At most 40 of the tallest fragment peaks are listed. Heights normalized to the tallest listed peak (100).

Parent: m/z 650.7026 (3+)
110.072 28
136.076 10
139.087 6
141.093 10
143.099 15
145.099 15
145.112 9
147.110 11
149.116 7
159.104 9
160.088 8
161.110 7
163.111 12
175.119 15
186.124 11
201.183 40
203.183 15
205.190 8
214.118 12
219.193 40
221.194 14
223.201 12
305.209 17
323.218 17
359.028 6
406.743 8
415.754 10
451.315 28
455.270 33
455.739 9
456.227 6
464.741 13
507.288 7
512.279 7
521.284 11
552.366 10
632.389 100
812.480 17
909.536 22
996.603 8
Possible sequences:
* EHK[+304.2054]DNLPPYTK[+304.2054] [0.99]
Mods: an iTRAQ 8-plex tag on K3 and an iTRAQ 8-plex tag on K11
Elemental formula: C74[13C]14H140N22[15N]2O25
Calculated mass: 1949.0832 Da
Bond coverage: 5 of 10
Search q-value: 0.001
Observed mass: 1949.086 Da
Ion assignments:
110.072,Imm-H
136.076,Imm-Y
305.209,intact tag
406.743,y(4)^2
451.315,y(1)
455.270,y(5)^2
455.739,b(5)-H2O^2
456.227,b(5)-NH3^2
464.741,b(5)^2
512.279,b(6)-H2O^2
521.284,b(6)^2
552.366,y(2)
812.480,y(4)
909.536,y(5)

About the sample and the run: The sample derives from Penaeus vannamei. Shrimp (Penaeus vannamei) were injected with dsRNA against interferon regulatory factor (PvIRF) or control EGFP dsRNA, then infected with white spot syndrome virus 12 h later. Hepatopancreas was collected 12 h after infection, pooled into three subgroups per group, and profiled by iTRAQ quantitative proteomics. Conditions of this sample: material: hepatopancreas; treatment: white spot syndrome virus infection; time: 12 h post infection. enzyme=trypsin. Acquisition was done on Q Exactive HF.